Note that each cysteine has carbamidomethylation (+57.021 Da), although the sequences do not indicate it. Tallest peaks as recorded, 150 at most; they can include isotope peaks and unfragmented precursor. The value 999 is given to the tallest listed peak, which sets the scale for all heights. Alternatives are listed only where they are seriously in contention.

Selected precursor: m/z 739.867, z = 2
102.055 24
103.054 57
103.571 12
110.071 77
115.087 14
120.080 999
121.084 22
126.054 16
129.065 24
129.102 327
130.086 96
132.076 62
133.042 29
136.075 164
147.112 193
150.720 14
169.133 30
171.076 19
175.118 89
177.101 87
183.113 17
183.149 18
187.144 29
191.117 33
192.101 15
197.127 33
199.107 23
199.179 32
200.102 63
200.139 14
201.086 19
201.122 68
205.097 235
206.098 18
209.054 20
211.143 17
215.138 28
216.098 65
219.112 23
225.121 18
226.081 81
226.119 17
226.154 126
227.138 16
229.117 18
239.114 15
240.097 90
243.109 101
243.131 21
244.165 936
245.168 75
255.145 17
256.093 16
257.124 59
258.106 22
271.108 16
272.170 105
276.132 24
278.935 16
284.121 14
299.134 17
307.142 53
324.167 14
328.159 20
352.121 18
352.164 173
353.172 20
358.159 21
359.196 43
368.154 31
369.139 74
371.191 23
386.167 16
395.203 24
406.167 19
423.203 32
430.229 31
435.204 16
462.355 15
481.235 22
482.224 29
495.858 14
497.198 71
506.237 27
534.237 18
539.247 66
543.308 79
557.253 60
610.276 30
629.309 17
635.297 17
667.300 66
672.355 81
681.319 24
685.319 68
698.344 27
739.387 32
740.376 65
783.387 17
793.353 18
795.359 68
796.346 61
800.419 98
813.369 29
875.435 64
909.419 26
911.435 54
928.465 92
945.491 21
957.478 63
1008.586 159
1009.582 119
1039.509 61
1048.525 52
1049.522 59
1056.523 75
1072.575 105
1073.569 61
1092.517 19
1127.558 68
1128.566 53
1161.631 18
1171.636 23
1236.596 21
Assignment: FGFAQQQELADPK, 0.99
Mods: none | Theoretical neutral mass: 1477.7201 Da | Cleavages seen: 11 of 12 | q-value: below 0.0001 | Precursor neutral mass: 1477.719 Da | Residues whose order the peaks leave open: F1-G2
Ions assigned:
mz,ion
102.055,imm E
120.080,imm F
121.084,imm F M+1
129.102,y1-H2O
130.086,y1-NH3
147.112,y1
177.101,a2
191.117,int. FA-CO
200.102,int. AQ
205.097,b2
206.098,b2 M+1
219.112,int. FA
226.154,y2-H2O
227.138,y2-NH3
240.097,int. QE-H2O
244.165,y2
245.168,y2 M+1
257.124,int. QQ
258.106,int. QE
276.132,int. GFA
284.121,int. ADP
324.167,a3
328.159,int. AQQ
352.164,b3
359.196,y3
368.154,int. QQE-H2O
371.191,int. QEL
386.167,int. QQE
423.203,b4
430.229,y4
534.237,b5-NH3
543.308,y5
629.309,y11-NH3(2+)
672.355,y6
783.387,y7-NH3
800.419,y7
911.435,y8-NH3
928.465,y8
1039.509,y9-NH3
1049.522,b9
1056.523,y9
1127.558,y10
1128.566,y10 M+1

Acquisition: In terms of species, the sample is from Mytilus edulis. Conditions of this sample: material: digestive gland mitochondria; extract: phosphoprotein enrichment; treatment: hypoxia-reoxygenation (10 min anoxia, 15 min reoxygenation). Proteins were digested with trypsin. The spectra were recorded on Q Exactive.